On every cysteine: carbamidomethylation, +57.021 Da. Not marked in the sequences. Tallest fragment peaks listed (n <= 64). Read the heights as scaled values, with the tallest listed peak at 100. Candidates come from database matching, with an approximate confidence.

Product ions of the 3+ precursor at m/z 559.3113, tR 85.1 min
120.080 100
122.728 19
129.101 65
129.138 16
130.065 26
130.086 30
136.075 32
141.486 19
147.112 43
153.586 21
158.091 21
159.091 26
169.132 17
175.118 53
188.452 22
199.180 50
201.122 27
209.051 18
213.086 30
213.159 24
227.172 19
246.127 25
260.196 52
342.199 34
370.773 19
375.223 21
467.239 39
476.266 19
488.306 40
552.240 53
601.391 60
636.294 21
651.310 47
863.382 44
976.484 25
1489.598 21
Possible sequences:
1. ALDHDVPDLVLLDLK (confidence 0.99)
Chemical formula: C76H126N18O24 | Calculated monoisotopic mass: 1674.9192 Da | Mass error: -4.3 ppm | Cleavages seen: 8 of 14 | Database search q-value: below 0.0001 | Protein: Acetoacetate metabolism regulatory protein AtoC (atoC, A0A0K2GF92) | Residues: 41-55 | Protein's organism: Nitrospira moscoviensis | Neutral mass: 1674.912 Da
Identified fragments:
- 129.10: y1-H2O
- 601.39: y5
- 552.24: b5
- 260.20: y2
- 651.31: b6
- 863.38: b8
- 147.11: y1
- 488.31: y4
- 342.20: internal LLD
- 130.09: y1-NH3
- 375.22: y3

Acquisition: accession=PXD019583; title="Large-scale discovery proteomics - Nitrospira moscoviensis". Organism of origin: Nitrospira moscoviensis. Experimental condition: run type: fraction series; strain: M-1; genome: NZ_CP011801.1; material: cells; medium: NOB mineral salts medium with nitrite; setting: membrane bioreactor, steady state; extract: soluble protein fraction, high pH reversed-phase fractionated; fraction: high pH fraction 8. Proteolytic enzyme: trypsin. Instrument | Q Exactive.